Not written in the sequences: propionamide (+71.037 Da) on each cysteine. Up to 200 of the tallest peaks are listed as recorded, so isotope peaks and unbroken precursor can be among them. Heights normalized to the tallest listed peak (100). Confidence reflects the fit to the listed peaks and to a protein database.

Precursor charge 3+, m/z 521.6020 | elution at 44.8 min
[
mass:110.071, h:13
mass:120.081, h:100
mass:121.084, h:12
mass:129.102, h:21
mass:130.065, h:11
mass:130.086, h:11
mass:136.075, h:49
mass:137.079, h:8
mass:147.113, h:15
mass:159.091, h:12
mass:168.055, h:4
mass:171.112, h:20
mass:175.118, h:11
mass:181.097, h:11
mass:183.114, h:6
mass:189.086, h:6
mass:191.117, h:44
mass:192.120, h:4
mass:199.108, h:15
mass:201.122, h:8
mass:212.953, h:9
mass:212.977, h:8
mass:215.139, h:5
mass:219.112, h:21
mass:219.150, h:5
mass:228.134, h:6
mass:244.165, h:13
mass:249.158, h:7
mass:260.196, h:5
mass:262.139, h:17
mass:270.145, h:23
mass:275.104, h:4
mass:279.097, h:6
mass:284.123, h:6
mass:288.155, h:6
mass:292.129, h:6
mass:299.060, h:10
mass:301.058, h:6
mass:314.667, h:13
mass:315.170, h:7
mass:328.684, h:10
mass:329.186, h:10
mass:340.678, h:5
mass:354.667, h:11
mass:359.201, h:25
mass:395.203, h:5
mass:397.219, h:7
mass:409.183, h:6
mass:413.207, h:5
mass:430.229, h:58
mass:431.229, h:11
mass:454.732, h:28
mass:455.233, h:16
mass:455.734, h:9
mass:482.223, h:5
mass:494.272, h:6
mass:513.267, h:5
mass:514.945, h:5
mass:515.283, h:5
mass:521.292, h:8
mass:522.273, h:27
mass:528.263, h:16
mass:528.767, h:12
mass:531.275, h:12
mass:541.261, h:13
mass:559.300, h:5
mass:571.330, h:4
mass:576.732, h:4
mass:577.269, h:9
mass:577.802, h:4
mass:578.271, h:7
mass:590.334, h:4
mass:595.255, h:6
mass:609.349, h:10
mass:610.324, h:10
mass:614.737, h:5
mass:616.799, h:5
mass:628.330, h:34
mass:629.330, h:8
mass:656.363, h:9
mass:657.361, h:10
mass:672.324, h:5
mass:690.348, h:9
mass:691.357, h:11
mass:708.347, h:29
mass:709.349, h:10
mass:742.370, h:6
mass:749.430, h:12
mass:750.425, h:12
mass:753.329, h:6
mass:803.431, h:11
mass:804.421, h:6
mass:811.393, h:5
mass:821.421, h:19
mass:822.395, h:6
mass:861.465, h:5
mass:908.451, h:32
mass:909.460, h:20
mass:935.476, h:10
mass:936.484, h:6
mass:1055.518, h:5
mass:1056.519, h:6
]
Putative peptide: LGDHVWLNPTPADK (confident)
Modifications: none; Calculated mass: 1561.7889 Da; Precursor mass error: -3.0 ppm; Bond coverage: 8 of 13; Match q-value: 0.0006; Source protein: Unconventional myosin-VIIb (MYO7B, A0AAA9T0J5); Residues: 6-19; Protein's organism: Bos taurus; Stretches of unproven order: L1-G2, D3-W6, P11-A12
Interpreted peaks: {"147.11": "y1", "262.14": "y2", "430.23": "y4", "531.28": "y5", "628.33": "y6", "314.67": "y6++", "742.37": "y7", "171.11": "b2", "708.35": "b6", "821.42": "b7", "935.48": "b8", "129.10": "y1-H2O", "130.09": "y1-NH3", "413.21": "y4-NH3", "513.27": "y5-H2O", "610.32": "y6-H2O", "270.15": "int TPA", "284.12": "int PAD", "409.18": "int GDHV", "482.22": "int PTPAD", "110.07": "H immonium", "159.09": "W immonium", "315.17": "y6++ iso1", "431.23": "y4 iso1", "629.33": "y6 iso1", "709.35": "b6 iso1", "936.48": "b8 iso1"}

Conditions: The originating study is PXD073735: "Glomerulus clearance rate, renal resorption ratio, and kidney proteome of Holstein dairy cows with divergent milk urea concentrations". Sample: Bos taurus. Sample conditions: strain: German Holstein; material: kidney cortex and medulla; medium: total mixed ration, 15% crude protein. Enzyme used for proteolysis: trypsin. Mass spectrometer used: Q Exactive HF.